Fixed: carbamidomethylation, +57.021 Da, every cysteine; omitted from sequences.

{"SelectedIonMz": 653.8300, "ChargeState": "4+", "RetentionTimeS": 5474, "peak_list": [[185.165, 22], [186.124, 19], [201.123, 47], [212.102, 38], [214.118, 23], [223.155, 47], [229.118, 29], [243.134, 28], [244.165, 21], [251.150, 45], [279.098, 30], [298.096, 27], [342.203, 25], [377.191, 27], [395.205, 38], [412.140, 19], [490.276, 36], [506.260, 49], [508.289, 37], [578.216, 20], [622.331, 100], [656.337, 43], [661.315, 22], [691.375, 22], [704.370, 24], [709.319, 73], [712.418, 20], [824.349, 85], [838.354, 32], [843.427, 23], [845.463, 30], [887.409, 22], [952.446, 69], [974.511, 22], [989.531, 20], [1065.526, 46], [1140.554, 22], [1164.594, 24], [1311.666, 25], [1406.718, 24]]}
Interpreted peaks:
y6+	709.319
y7+	824.349
y8+	952.446
y9+	1065.526
y10+	1164.594
y12+	1406.718
b2+	251.150
b4+	395.205
b5+	508.289
b6+	622.331
b4-H2O+	377.191
b5-H2O+	490.276
a2+	223.155
int NV-CO	186.124
int SI	201.123
int NP	212.102
int NV	214.118
int EV	229.118
int LE	243.134
int VLE	342.203
Call: HIGSINPNCNVLEVIKDGYENAR
Estimated confidence: probable
Runners-up: n/a
Modified residues: only the fixed ones | Chemical formula: C111H178N34O37S | Calculated mass: 2611.2813 Da | Precursor mass error: +3.7 ppm | Intensity explained: 63% | Source protein: [Pyruvate dehydrogenase (acetyl-transferring)] kinase isozyme 1, mitochondrial (PDK1, Q15118) | Species: Homo sapiens | Residues the ladder does not order: H1-I2, G3-S4, P7-V11, L12-E13, G18-R23

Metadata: The sample analysed here came from Homo sapiens. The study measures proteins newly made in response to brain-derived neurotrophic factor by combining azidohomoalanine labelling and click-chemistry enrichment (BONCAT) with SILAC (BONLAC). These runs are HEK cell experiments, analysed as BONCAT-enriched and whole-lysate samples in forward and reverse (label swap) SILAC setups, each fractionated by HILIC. Sample conditions: material: cultured cells; fraction: HILIC fraction 14. Enzyme: trypsin. Fragmentation used: HCD.